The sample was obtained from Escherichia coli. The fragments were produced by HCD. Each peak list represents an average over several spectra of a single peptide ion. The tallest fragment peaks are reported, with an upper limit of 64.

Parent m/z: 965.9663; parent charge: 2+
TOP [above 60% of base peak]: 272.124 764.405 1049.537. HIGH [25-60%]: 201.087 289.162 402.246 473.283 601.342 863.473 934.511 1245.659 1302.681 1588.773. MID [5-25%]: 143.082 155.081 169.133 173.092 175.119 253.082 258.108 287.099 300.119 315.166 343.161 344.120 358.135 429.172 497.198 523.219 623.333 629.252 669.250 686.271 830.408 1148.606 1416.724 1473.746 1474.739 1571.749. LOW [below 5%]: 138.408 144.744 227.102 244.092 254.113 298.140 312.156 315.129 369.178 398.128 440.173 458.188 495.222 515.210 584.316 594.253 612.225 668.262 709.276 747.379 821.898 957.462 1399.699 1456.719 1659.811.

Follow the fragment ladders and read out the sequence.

From precursor m/z 965.9663 and charge 2+, the neutral mass comes to 1929.918 Da.

y ions, from the C-terminus, starting at water plus a proton (19.018):
y1 175.119: +156.101 = R
y2 289.162: +114.043 = N
y3 402.246: +113.084 = L/I
y4 473.283: +71.037 = A
y5 601.342: +128.059 = Q
y6 764.405: +163.063 = Y
y7 863.473: +99.068 = V
y8 934.511: +71.038 = A
y9 1049.537: +115.026 = D
y10 1148.606: +99.069 = V
y11 1245.659: +97.053 = P
y12 1302.681: +57.022 = G
y13 1416.724: +114.043 = N
y14 1473.746: +57.022 = G
y15 1588.773: +115.027 = tentatively D
y16 1659.811: +71.038 = A
Gap between the last y ion and the whole peptide (MH+): 271.11 = perhaps D + R (order unknown)

b ladder from the N-terminus, baseline proton = 1.007:
b2 201.087: +200.080 = perhaps A + E, or C + P (order unknown)
b3 272.124: +71.037 = A
b4 343.161: +71.037 = A
b5 458.188: +115.027 = tentatively D
b6 515.210: +57.022 = G
b7 629.252: +114.042 = N
b8 686.271: +57.019 = G

Sequence with mass gaps: {200.080}AA{115.027}GNGPVDAVYQALNR. Any L could be I.

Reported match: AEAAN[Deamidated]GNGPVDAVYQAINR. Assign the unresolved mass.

AE weighs 200.080, for the gap of 200.080.
N[Deamidated] weighs 115.027, for the gap of 115.027.
Whole peptide: calculated 1929.918 Da, measured 1929.918.

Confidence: 0.99
Peaks accounted for:
int(AA) 143.08
int(GP) 155.08
a2 173.09
y1 175.12
b2 201.09
int(AN[Deamidated]G) 244.09
b3-H2O 254.11
int(AAN[Deamidated]) 258.11
b3 272.12
int(N[Deamidated]GN) 287.10
y2 289.16
int(PVD) 312.16
int(AAN[Deamidated]G) 315.13
a4 315.17
b4 343.16
int(N[Deamidated]GNG) 344.12
int(AN[Deamidated]GN) 358.14
int(GPVD) 369.18
y3 402.25
b5-H2O 440.17
b5 458.19
y4 473.28
b6-H2O 497.20
b6 515.21
y5-NH3 584.32
y5 601.34
b7-NH3 612.23
y11^2 623.33
b7 629.25
b8-H2O 668.26
b8-NH3 669.25
b8 686.27
y6-NH3 747.38
y6 764.41
y16-NH3^2 821.90
y16^2 830.41
y7 863.47
y8 934.51
p-NH3^2 957.46
y9 1049.54
y10 1148.61
y11 1245.66
y12 1302.68
y13-NH3 1399.70
y13 1416.72
y14-NH3 1456.72
y14 1473.75
y14 iso1 1474.74
y15-NH3 1571.75
y15 1588.77
y16 1659.81